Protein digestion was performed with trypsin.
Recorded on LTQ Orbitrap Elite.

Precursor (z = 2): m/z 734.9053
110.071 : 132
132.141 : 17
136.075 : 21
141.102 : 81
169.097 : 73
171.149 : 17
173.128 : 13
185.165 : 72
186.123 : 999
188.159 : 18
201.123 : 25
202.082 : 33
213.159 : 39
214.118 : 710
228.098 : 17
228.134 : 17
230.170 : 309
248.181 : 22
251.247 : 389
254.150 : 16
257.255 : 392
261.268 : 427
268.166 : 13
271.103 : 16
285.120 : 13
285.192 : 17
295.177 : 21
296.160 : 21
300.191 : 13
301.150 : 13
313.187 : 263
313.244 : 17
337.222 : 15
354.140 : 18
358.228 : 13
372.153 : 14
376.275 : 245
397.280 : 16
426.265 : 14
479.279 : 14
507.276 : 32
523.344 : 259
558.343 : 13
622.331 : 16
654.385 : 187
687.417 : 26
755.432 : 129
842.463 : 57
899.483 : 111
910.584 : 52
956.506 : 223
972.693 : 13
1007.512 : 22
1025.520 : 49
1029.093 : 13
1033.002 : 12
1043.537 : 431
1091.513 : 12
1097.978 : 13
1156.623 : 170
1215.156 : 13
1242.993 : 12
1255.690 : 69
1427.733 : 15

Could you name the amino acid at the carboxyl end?
Residue: lysine (K).

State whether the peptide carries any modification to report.
Yes, it carries a TMT 6/10/11-plex tag on K12.

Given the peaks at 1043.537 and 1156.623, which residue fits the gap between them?
The match is leucine or isoleucine (L/I): gap 113.086, residue mass 113.084.

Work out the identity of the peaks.
173.128 = int. LS-CO; 185.165 = int. VL-CO; 186.123 = a2; 201.123 = int. LS; 202.082 = int. SGG; 213.159 = int. VL; 214.118 = b2; 230.170 = cleaved tag; 285.192 = a3; 295.177 = b3-H2O; 296.160 = b3-NH3; 300.191 = int. VLS; 313.187 = b3; 376.275 = y1; 523.344 = y2; 654.385 = y3; 755.432 = y4; 842.463 = y5; 899.483 = y6; 956.506 = y7; 1025.520 = y8-H2O; 1043.537 = y8; 1156.623 = y9; 1255.690 = y10

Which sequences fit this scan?
NVVLSGGSTMFK(+229.16) (prob. 99%)

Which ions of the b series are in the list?
b2 and b3.

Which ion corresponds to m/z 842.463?
m/z 842.463 is identified as y5, representing the last 5 residues (STMFK), charge 1+.